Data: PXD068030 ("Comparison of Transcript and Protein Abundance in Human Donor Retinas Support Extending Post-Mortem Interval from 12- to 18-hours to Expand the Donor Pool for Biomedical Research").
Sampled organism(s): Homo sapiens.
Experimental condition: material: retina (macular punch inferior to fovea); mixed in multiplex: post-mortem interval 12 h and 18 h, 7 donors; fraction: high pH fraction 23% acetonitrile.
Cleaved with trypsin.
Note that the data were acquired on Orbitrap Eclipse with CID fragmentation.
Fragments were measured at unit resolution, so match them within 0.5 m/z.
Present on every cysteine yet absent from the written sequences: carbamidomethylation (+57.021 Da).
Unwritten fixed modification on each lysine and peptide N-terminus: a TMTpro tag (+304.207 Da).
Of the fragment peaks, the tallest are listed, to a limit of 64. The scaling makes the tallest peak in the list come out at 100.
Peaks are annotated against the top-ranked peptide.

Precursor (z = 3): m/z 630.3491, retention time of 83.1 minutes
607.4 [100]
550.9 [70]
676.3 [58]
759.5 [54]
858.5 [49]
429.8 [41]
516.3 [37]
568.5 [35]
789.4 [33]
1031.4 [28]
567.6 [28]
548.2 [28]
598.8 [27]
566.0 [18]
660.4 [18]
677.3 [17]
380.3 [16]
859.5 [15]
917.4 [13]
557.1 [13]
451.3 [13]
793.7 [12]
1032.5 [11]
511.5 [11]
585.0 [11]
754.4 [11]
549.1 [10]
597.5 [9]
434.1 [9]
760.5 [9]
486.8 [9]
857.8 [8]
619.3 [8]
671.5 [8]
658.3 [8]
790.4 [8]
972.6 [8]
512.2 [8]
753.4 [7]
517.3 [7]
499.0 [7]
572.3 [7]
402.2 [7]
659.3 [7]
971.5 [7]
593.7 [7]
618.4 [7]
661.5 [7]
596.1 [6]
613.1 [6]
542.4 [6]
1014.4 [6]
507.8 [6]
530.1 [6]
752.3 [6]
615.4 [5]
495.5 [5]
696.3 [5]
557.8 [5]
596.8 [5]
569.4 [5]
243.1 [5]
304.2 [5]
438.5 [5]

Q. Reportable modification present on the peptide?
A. No.

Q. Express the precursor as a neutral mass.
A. Subtract 1.00728 from the m/z and multiply the result by 3: 1888.025 Da.

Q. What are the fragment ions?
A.
304.2 → y2
380.3 → b4²⁺
429.8 → b5²⁺
486.8 → b6²⁺
516.3 → y8²⁺
548.2 → y4
549.1 → y4+i
550.9 → b7²⁺
566.0 → y9²⁺
607.4 → b8²⁺
615.4 → y10²⁺
658.3 → y5-H2O
660.4 → b3
661.5 → b3+i
671.5 → b9²⁺
676.3 → y5
677.3 → y5+i
759.5 → b4
760.5 → b4+i
789.4 → y6
790.4 → y6+i
793.7 → b11²⁺
858.5 → b5
859.5 → b5+i
917.4 → y7
972.6 → b6
1014.4 → y8-NH3
1031.4 → y8
1032.5 → y8+i

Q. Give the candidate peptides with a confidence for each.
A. ILEVVNQIQDEER (prob. 99%)

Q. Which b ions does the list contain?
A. b3, b4, b5, b6, b7, b8, b9 and b11.

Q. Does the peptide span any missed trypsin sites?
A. Missed sites: 0.

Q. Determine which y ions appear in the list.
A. y2, y4, y5, y6, y7, y8, y9 and y10.